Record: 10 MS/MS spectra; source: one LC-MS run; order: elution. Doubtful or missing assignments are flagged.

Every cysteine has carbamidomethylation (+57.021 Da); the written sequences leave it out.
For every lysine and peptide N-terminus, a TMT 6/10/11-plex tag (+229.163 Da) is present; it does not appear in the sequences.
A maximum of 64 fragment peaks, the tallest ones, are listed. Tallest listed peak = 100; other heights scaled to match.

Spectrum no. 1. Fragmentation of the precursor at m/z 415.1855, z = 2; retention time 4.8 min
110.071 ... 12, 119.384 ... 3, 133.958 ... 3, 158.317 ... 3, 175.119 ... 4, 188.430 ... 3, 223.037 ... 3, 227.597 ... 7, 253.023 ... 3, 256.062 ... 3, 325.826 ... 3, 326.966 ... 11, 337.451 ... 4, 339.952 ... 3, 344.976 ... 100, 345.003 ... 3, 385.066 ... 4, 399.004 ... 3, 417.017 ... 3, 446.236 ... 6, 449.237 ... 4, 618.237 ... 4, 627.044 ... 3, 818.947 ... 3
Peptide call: no peptide assigned

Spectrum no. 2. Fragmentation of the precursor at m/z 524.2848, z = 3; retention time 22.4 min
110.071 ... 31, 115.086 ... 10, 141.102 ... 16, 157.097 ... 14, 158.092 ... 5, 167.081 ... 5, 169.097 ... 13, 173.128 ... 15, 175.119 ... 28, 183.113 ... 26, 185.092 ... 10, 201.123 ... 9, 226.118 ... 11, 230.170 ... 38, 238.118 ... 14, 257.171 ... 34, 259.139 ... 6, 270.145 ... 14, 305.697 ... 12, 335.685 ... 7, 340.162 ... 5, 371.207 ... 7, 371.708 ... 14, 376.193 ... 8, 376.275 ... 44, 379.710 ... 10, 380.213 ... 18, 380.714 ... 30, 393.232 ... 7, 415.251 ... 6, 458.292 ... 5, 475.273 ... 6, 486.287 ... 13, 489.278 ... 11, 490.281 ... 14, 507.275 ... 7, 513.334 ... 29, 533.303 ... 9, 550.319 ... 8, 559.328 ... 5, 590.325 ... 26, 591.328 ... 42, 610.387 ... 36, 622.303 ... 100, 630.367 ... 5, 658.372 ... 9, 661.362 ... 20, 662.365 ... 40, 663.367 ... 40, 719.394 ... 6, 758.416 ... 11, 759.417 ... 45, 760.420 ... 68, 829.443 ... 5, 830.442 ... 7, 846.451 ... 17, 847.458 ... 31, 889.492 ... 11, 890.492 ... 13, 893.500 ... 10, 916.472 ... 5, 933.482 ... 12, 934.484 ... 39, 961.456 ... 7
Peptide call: not identified

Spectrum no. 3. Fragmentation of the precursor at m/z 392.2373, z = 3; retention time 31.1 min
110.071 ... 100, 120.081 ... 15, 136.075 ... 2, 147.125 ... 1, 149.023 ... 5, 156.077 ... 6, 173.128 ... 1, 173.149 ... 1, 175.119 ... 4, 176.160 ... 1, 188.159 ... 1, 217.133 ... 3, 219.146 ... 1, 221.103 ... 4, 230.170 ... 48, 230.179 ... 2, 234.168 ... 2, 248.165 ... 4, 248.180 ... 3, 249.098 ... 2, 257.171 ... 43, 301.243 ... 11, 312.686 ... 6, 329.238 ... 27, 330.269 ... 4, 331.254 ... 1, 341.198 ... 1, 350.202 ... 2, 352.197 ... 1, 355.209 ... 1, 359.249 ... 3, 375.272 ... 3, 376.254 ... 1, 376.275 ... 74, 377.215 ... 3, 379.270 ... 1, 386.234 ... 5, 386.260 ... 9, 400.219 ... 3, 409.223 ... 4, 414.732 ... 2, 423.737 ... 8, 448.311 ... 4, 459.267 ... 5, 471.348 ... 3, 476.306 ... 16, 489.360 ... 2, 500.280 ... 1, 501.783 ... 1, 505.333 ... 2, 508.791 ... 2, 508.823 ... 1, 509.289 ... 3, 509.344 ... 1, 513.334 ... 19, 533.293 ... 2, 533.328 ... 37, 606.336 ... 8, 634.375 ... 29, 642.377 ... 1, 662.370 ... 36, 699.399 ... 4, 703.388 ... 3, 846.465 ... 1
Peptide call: unknown

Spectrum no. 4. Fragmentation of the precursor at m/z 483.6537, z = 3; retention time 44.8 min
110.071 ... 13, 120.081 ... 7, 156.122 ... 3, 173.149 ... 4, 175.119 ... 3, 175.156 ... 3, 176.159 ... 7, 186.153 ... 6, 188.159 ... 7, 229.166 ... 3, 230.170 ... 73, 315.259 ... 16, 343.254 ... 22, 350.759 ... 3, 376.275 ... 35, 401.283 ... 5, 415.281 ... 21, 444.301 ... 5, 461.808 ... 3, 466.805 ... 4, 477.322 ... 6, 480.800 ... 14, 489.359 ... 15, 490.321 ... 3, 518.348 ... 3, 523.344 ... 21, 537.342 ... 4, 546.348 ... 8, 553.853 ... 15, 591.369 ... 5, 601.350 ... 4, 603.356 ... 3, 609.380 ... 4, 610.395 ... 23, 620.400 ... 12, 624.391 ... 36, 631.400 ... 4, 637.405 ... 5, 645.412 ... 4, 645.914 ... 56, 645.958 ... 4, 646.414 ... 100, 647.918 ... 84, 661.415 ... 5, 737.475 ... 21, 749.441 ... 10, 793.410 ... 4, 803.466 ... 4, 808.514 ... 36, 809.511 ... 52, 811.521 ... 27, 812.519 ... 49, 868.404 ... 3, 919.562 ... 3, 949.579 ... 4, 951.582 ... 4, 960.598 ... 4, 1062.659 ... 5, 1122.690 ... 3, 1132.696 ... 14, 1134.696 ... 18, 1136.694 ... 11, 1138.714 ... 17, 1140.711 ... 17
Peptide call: no peptide assigned

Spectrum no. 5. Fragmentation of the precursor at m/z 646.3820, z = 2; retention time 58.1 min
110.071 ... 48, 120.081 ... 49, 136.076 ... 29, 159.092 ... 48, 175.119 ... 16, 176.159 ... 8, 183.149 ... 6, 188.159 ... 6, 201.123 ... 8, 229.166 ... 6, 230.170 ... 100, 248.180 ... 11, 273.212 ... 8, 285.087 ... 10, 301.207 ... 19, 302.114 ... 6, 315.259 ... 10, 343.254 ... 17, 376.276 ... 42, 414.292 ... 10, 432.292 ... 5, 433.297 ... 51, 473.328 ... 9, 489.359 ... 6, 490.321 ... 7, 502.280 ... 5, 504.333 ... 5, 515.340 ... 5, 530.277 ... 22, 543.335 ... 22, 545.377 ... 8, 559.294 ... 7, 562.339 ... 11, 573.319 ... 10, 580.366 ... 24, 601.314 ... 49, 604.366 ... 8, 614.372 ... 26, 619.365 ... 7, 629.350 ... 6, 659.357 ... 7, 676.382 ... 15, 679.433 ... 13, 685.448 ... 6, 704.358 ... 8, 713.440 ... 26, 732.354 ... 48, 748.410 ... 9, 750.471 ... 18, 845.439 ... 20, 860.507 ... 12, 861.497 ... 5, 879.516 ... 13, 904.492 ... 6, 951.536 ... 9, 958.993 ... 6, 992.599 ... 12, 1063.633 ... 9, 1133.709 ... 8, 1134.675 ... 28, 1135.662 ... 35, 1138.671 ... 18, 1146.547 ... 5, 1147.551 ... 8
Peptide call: no peptide assigned
Some peaks fit a peptide that may have been co-isolated: DGQAMLWDLNEGK, 3+, precursor 645.67. Ions: y1 376.276, y2 433.297, b3 530.277, y3 562.339, b4 601.314, y4 676.382, b5 732.354, b6 845.439, y6 904.492, b8 1146.547

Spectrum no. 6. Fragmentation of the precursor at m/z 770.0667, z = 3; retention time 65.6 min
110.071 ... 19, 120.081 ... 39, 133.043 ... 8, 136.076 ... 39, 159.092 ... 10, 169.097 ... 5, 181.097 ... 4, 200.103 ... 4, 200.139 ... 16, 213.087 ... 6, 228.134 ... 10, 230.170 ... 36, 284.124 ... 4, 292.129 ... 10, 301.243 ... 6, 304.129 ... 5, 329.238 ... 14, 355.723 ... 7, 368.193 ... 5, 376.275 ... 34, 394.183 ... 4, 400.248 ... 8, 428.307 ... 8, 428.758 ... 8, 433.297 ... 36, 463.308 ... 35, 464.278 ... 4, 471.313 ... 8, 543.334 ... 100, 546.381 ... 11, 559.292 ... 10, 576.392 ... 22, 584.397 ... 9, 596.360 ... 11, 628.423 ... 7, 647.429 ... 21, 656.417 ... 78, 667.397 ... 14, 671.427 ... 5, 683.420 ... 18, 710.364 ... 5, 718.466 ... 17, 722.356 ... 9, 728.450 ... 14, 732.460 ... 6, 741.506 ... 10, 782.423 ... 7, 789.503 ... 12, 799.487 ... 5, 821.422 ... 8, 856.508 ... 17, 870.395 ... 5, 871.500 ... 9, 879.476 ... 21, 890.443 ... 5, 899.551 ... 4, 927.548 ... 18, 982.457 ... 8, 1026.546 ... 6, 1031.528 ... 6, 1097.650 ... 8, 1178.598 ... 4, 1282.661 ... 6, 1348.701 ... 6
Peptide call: unknown
Some peaks fit a peptide that may have been co-isolated: LGALSGAGALGLASYGAHGAQFPDAYGK, 4+, precursor 770.42. Ions: y1 376.275, y2 433.297, b3 471.313, b4 584.397, y3 596.360, y4 667.397, b5 671.427, b6 728.450, y5 782.423, b7 799.487, b8 856.508, y6 879.476, b9 927.548, y7 1026.546, b11 1097.650, y10 1282.661

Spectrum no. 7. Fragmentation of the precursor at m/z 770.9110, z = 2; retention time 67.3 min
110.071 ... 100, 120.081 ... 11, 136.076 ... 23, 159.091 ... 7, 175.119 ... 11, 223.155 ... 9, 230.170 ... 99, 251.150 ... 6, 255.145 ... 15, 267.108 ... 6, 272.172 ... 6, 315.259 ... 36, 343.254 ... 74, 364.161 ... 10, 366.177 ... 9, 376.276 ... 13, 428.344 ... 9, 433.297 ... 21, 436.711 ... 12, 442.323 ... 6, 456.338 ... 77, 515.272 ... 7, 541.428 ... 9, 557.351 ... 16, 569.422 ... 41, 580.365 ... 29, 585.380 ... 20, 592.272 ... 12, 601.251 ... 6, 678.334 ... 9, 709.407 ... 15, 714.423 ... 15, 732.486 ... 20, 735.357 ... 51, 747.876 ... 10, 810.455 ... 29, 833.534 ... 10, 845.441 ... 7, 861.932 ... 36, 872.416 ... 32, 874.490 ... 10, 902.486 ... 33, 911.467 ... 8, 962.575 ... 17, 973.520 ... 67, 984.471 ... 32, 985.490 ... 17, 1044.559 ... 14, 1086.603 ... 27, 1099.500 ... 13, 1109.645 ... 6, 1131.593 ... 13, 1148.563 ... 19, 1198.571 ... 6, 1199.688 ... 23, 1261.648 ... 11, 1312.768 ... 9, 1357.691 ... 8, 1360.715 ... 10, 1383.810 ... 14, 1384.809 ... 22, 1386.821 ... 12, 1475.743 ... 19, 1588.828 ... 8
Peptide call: unidentified
Some peaks fit a peptide that may have been co-isolated: ILEEGMAASPEHIDVIYLHGYGWPR, 4+, precursor 771.40. Ions: y1 175.119, y2 272.172, b2 456.338, y4 515.272, b3 585.380, y5 678.334, b4 714.423, y6 735.357, y7 872.416, b6 902.486, b7 973.520, b8 1044.559, b9 1131.593, y9 1148.563, y10 1261.648, b11 1357.691, y11 1360.715, y12 1475.743, y13 1588.828

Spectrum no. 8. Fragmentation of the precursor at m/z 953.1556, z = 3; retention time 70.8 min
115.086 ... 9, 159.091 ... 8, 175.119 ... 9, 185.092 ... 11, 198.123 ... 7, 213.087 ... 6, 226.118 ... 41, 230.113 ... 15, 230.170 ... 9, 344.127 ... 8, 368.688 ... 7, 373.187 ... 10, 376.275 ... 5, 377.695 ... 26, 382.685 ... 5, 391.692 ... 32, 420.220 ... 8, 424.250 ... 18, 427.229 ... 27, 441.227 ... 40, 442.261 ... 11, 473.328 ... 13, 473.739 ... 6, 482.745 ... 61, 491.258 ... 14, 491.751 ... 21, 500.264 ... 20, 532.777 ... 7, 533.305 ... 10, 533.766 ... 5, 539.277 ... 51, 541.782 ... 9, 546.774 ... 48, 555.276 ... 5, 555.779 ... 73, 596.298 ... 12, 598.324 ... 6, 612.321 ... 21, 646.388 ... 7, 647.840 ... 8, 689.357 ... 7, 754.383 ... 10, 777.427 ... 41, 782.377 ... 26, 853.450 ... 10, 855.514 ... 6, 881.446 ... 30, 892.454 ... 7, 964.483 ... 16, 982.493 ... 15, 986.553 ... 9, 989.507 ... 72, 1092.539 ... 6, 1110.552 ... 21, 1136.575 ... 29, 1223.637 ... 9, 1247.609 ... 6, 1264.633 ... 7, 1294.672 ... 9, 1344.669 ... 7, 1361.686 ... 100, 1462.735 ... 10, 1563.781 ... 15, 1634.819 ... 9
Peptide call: unknown

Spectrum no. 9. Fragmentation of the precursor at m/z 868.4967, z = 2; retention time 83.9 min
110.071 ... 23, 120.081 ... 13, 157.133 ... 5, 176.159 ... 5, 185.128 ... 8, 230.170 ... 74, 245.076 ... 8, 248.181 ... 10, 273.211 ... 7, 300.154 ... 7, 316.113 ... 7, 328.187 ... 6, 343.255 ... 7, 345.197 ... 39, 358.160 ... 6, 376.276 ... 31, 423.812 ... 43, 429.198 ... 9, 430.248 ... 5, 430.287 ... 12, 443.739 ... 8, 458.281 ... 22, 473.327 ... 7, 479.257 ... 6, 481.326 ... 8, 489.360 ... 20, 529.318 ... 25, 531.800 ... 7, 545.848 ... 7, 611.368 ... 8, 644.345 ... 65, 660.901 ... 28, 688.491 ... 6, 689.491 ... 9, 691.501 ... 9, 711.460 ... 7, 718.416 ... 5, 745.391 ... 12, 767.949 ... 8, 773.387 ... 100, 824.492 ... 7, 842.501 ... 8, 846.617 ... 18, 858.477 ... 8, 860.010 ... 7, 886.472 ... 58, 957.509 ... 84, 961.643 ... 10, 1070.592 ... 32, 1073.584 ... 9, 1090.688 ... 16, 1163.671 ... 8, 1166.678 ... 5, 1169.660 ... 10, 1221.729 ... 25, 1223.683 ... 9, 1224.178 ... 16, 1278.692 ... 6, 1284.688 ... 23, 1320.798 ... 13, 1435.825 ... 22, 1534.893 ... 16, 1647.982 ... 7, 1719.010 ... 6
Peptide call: unknown
Some peaks fit a peptide that may have been co-isolated: DLADELALVDVMEDKLK, 3+, precursor 868.83. Ions: y1 376.276, b2 458.281, y2 489.360, b3 529.318, b4 644.345, b5 773.387, y3 846.617, b6 886.472, b7 957.509, y4 961.643, b8 1070.592, y5 1090.688, b9 1169.660, y6 1221.729, b10 1284.688, y7 1320.798, y8 1435.825, y9 1534.893, y10 1647.982, y11 1719.010

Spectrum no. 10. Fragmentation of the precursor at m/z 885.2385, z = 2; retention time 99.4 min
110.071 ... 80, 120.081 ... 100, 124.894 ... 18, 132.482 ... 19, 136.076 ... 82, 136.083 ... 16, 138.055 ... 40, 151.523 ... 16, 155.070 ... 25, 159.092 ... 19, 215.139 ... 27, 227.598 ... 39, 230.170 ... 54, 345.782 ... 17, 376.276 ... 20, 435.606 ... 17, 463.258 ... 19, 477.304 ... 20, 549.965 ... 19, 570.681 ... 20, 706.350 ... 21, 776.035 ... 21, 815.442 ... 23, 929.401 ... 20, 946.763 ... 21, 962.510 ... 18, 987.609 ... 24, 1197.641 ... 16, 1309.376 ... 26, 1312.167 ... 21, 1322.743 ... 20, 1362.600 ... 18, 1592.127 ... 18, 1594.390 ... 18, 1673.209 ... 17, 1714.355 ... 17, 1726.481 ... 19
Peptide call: none found

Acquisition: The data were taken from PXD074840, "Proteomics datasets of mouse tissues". The specimen is from Mus musculus. Sample conditions: strain: C57BL/6N; sex: male and female mixed in TMT set. The proteins underwent trypsin digestion. Setup: Orbitrap Exploris 240, HCD.